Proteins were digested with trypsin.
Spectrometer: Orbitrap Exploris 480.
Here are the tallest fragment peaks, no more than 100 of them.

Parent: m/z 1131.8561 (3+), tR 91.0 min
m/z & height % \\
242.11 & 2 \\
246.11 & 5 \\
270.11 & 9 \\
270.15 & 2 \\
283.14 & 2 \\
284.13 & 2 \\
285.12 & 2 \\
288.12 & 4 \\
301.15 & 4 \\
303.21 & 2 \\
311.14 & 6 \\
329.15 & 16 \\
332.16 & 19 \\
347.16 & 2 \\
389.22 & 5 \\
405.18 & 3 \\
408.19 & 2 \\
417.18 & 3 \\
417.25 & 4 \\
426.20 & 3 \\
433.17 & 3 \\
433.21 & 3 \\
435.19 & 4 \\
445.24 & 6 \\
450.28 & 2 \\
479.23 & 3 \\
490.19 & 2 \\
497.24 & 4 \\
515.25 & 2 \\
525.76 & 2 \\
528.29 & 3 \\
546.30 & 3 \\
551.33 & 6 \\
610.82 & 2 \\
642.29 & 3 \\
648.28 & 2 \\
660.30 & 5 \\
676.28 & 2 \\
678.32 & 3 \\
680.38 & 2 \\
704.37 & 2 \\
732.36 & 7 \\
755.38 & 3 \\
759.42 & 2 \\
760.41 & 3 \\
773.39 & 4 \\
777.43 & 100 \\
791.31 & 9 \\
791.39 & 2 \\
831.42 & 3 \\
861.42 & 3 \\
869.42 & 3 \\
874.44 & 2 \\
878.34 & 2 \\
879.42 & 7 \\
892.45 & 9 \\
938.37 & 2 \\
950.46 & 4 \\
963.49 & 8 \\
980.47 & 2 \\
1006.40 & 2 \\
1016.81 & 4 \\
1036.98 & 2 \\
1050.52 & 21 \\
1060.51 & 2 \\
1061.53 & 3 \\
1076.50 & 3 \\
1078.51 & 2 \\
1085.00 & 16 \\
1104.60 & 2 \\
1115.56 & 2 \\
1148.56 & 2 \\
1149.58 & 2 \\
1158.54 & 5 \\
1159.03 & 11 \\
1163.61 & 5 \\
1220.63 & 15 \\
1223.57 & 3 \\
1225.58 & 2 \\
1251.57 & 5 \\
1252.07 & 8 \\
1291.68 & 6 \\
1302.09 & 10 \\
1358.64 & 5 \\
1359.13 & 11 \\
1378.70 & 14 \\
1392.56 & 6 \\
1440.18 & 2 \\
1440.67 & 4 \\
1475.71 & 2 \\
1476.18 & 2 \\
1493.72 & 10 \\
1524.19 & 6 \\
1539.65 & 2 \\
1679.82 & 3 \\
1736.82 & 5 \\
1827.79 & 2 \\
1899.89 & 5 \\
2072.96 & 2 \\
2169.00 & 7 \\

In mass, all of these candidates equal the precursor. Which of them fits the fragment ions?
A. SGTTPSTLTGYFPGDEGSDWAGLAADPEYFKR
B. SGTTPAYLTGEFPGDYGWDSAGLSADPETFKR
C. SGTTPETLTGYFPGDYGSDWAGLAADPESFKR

B, which is SGTTPAYLTGEFPGDYGWDSAGLSADPETFKR.

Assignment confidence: 0.99
Labelled peaks: y2 +KR at 303.21, y3 +F at 450.28, y4 +T at 551.33, y5 +E at 680.38, y6 +P at 777.43, y6++ at 389.22, y8 +AD at 963.49, y9 +S at 1050.52, y9++ at 525.76, y10 +L at 1163.61, y11 +G at 1220.63, y11++ at 610.82, y12 +A at 1291.68, y13 +S at 1378.70, y14 +D at 1493.72, y15 +W at 1679.82, y16 +G at 1736.82, y17 +Y at 1899.89, y17++ at 950.46, y20 +PGD at 2169.00, y20++ at 1085.00, y21++ +F at 1158.54, y23++ +GE at 1251.57, y24++ +T at 1302.09, y25++ +L at 1358.64, y26++ +Y at 1440.18, y27++ +A at 1475.71, y28++ +P at 1524.19, b3 +SGT at 246.11, b4 +T at 347.16, b6 +PA at 515.25, b7 +Y at 678.32, b8 +L at 791.39, b9 +T at 892.45, b11 +GE at 1078.51, b12 +F at 1225.58, y6-H2O at 759.42, y6-NH3 at 760.41, y20-NH3++ at 1076.50, b4-H2O at 329.15, b5-H2O at 426.20, b6-H2O at 497.24, b7-H2O at 660.30, b8-H2O at 773.39, b9-H2O at 874.44, b11-H2O at 1060.51, internal PGD at 270.11, internal TPA at 270.15, internal ADP at 284.13, internal TGE at 288.12, internal PAY at 332.16, internal FPGD at 417.18, internal PGDY at 433.17, internal TPAY at 433.21, internal TGEF at 435.19, internal PAYL at 445.24, internal PGDYG at 490.19, internal PAYLT at 546.30, internal PGDYGW at 676.28, y21++ iso1 at 1159.03, y23++ iso1 at 1252.07, y26++ iso1 at 1440.67